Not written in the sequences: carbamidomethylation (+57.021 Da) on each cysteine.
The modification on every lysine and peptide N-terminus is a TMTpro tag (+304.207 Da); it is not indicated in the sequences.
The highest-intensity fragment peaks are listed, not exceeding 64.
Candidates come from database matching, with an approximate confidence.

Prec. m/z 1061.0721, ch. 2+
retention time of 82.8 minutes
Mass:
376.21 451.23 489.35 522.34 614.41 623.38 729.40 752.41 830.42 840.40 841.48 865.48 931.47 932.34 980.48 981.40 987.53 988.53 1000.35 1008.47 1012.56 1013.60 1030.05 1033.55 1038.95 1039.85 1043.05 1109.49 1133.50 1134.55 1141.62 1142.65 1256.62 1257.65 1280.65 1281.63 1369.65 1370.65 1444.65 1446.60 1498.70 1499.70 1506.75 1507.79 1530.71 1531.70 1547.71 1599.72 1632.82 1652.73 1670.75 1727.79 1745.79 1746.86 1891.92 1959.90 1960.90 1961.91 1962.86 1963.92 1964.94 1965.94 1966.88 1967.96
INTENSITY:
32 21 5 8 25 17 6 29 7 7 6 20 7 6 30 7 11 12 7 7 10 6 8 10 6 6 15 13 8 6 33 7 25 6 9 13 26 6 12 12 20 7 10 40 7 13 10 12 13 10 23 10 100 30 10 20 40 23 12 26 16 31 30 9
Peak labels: 451.23 (y1), 522.34 (y2), 623.38 (y3), 752.41 (y4), 1012.56 (y6), 1141.62 (y7), 1256.62 (y8), 1446.60 (y9), 1547.71 (y10), 1745.79 (y12), 376.21 (b1), 980.48 (b6), 1109.49 (b7), 1369.65 (b9), 1498.70 (b10), 1599.72 (b11), 1670.75 (b12), 1530.71 (y10-17), 1727.79 (y12-18), 1652.73 (b12-18), 865.48 (b5 or y5), 981.40 (b6 isotope), 1013.60 (y6 isotope), 1142.65 (y7 isotope), 1257.65 (y8 isotope), 1370.65 (b9 isotope), 1499.70 (b10 isotope), 1746.86 (y12 isotope)
Ranking:
1. APTTW[+3.9949]DEFIETAK [highly likely, 85%]
Modified residues: oxidation to kynurenine on W5; Mass error: +0.5 ppm; Source protein: Maltose/maltodextrin ABC transporter, substrate binding periplasmic protein MalE (KY5_2223, A0A291Q685); Location: 175-187; Organism: Streptomyces formicae; Measured neutral mass: 2120.130 Da; Order taken from the database: P2-T3, F8-I9

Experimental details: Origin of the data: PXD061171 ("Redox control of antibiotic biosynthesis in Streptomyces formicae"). Source species: Streptomyces formicae. Experimental condition: material: whole-cell biomass; medium: SFM agar; time: 5 days growth. Proteins were proteolysed with trypsin. Acquisition: CID on Orbitrap Eclipse. Fragment tolerance: 0.5 m/z.